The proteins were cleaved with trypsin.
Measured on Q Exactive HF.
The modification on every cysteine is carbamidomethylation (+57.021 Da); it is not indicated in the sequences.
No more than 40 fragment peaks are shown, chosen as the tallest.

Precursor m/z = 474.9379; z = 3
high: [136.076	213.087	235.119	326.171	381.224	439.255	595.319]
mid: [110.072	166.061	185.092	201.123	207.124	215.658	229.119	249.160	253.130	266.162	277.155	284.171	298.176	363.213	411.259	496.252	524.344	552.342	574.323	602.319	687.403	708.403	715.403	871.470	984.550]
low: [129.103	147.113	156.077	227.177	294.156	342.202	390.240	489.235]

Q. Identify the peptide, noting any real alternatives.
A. {"IPDIIYIVDPHK": "firm"}

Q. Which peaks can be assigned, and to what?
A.
- H immonium, 110.072
- y1-H2O, 129.103
- Y immonium, 136.076
- y1, 147.113
- int PD-CO, 185.092
- int DI-CO, 201.123
- int PH-CO, 207.124
- int PD, 213.087
- int II, 227.177
- int DI, 229.119
- int PH, 235.119
- int IY-CO, 249.160
- y2-H2O, 266.162
- int IY, 277.155
- y2, 284.171
- a3, 298.176
- b3, 326.171
- int DII, 342.202
- y3-H2O, 363.213
- y3, 381.224
- int IIY, 390.240
- a4, 411.259
- b4, 439.255
- y4, 496.252
- a5, 524.344
- b5, 552.342
- y5, 595.319
- int PDIIY, 602.319
- a6, 687.403
- y6, 708.403
- b6, 715.403
- y7, 871.470
- y8, 984.550

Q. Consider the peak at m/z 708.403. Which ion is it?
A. At m/z 708.403 the ion is y6, which denotes the last 6 residues (IVDPHK), charge 1+.

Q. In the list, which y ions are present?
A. y1, y2, y3, y4, y5, y6, y7 and y8.